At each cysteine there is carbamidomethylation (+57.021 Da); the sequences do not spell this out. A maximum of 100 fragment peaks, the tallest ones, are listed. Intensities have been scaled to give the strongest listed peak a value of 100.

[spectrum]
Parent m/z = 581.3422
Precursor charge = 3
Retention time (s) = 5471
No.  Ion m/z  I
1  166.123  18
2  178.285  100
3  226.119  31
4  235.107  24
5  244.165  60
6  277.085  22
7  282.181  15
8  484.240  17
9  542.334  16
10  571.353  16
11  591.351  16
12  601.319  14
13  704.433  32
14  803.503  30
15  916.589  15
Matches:
1. VSDLSVPQLVLSFIPK [very likely]
Molecular formula: C82H136N18O23; Protein match: L-cystine transporter TcyP (tcyP, P77529); Protein positions: 158-173; Protein's organism: Escherichia coli; Order not shown by the fragments: V1-V6, P7-Q8, S12-I14, P15-K16
Ions assigned: 226.119: internal PQ, 235.107: internal SF, 244.165: y2, 484.240: b5-H2O, 571.353: y10^2+, 591.351: y5, 601.319: b6, 704.433: y6, 803.503: y7, 916.589: y8

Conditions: Material from Escherichia coli was analysed. The peptides come from proteins digested with trypsin. Data acquired on Orbitrap Fusion Lumos.